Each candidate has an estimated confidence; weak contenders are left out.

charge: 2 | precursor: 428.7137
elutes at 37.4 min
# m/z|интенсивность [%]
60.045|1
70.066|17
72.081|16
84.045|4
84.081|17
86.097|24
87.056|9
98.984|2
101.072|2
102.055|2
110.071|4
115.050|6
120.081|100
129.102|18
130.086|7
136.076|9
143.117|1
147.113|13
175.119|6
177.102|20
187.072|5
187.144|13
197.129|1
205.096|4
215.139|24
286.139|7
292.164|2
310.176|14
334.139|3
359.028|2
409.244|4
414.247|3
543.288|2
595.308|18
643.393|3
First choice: GGFGEVYK
ID confidence: 0.99
Close rivals: none found
Elemental formula: C40H57N9O12
Precursor error: +0.2 ppm
Explained intensity: 73%
Precursor neutral mass: 855.413 Da
Residues the ladder does not order: G4-E5
What each peak is: V immonium (72.081); E-18 immonium (84.045); K-17 immonium (84.081); a(2) (87.056); E immonium (102.055); b(2) (115.050); F immonium (120.081); y(1)-18 (129.102); y(1)-17 (130.086); Y immonium (136.076); y(1) (147.113); internal GF-28 (177.102); internal GE (187.072); internal GF (205.096); internal GEV (286.139); y(2)-18 (292.164); y(2) (310.176); internal FGE (334.139); y(3) (409.244); y(5) (595.308)

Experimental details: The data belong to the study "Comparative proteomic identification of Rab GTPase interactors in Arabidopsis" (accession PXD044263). Species sampled: Arabidopsis thaliana. Digestion was done with trypsin. Instrument: Q Exactive.